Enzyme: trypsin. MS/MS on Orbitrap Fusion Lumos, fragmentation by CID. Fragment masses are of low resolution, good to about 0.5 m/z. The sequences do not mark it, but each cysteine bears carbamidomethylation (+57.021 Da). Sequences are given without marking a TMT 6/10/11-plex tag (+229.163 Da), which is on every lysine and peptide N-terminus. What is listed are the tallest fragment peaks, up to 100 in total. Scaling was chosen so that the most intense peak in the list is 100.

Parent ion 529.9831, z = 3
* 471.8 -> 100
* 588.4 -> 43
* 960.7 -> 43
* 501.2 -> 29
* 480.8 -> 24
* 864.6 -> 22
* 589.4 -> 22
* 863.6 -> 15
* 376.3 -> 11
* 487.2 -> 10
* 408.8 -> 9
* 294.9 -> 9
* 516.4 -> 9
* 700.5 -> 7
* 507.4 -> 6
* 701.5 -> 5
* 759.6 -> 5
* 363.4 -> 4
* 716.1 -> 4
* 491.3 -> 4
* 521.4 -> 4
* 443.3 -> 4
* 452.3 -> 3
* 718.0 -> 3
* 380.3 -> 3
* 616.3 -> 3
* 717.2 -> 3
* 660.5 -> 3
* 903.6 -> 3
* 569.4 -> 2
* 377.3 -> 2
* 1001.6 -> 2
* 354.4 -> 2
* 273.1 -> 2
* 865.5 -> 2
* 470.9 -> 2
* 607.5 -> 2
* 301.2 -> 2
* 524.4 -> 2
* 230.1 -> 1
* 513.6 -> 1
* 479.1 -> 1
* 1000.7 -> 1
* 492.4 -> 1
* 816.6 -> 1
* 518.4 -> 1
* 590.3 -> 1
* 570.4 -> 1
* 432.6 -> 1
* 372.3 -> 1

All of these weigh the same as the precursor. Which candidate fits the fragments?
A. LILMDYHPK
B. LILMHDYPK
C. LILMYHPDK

Candidate C, LILMYHPDK. The counts of b and y ions that match are 3 for A, 3 for B and 10 for C.

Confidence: 0.99
Assignments:
294.9,y3++
354.4,y4-H2O++
363.4,y4++
376.3,y1+
377.3,y1+ 13C
491.3,y2+
492.4,y2+ 13C
501.2,b6++ or y6-H2O++
569.4,b3+
588.4,y3+
589.4,y3+ 13C
700.5,b4+
863.6,b5+
1000.7,b6+
1001.6,y6-H2O+